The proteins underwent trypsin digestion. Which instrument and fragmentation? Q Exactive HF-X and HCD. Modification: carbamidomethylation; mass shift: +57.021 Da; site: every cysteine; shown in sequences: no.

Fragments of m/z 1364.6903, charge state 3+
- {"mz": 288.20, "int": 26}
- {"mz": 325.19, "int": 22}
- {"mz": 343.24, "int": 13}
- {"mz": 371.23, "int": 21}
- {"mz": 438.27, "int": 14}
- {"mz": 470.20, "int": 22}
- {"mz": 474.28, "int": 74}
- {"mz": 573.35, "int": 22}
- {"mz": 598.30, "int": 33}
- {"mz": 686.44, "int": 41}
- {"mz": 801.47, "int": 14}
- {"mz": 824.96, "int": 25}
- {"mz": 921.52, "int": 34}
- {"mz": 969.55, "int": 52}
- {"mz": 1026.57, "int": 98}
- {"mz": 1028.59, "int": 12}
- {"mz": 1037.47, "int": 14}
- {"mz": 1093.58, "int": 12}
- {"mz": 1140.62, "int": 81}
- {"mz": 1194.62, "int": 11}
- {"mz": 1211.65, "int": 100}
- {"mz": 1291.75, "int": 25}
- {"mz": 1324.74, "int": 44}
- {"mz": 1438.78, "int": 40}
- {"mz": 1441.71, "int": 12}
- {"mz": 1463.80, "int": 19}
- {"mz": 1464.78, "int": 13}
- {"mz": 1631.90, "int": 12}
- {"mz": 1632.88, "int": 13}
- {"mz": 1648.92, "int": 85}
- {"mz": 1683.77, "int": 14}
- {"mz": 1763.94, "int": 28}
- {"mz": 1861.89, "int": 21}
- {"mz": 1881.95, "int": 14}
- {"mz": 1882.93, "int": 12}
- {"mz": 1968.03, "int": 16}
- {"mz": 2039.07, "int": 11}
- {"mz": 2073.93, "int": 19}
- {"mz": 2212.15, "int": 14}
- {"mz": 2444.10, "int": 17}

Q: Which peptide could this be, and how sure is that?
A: SVALPWADKPLIGDGDM(+15.99)VGDAGFDPLNLANGPADLVWLR
Confidence: 99%
Alternative assignments: nothing close

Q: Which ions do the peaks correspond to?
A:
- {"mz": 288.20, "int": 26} y(2)
- {"mz": 325.19, "int": 22} internal-PLN
- {"mz": 343.24, "int": 13} a(4)
- {"mz": 371.23, "int": 21} b(4)
- {"mz": 438.27, "int": 14} internal-PLNL
- {"mz": 470.20, "int": 22} internal-PWAD
- {"mz": 474.28, "int": 74} y(3)
- {"mz": 573.35, "int": 22} y(4)
- {"mz": 598.30, "int": 33} internal-PWADK
- {"mz": 686.44, "int": 41} y(5)
- {"mz": 801.47, "int": 14} y(6)
- {"mz": 824.96, "int": 25} y(15) 2+
- {"mz": 921.52, "int": 34} unassigned
- {"mz": 969.55, "int": 52} y(8)
- {"mz": 1026.57, "int": 98} y(9)
- {"mz": 1028.59, "int": 12} unassigned
- {"mz": 1037.47, "int": 14} unassigned
- {"mz": 1093.58, "int": 12} unassigned
- {"mz": 1140.62, "int": 81} y(10)
- {"mz": 1194.62, "int": 11} y(11)-NH3
- {"mz": 1211.65, "int": 100} y(11)
- {"mz": 1291.75, "int": 25} b(12)
- {"mz": 1324.74, "int": 44} y(12)
- {"mz": 1438.78, "int": 40} y(13)
- {"mz": 1441.71, "int": 12} unassigned
- {"mz": 1463.80, "int": 19} b(14)
- {"mz": 1464.78, "int": 13} unassigned
- {"mz": 1631.90, "int": 12} y(15)-NH3
- {"mz": 1632.88, "int": 13} unassigned
- {"mz": 1648.92, "int": 85} y(15)
- {"mz": 1683.77, "int": 14} unassigned
- {"mz": 1763.94, "int": 28} y(16)
- {"mz": 1861.89, "int": 21} unassigned
- {"mz": 1881.95, "int": 14} b(18)
- {"mz": 1882.93, "int": 12} unassigned
- {"mz": 1968.03, "int": 16} y(18)
- {"mz": 2039.07, "int": 11} y(19)
- {"mz": 2073.93, "int": 19} unassigned
- {"mz": 2212.15, "int": 14} unassigned
- {"mz": 2444.10, "int": 17} unassigned

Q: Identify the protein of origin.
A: Light harvesting complex protein (LHCP28, D7FPU7), residues 53 to 91.

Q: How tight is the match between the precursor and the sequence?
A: Error in ppm: +0.7 (calculated m/z 1364.6894).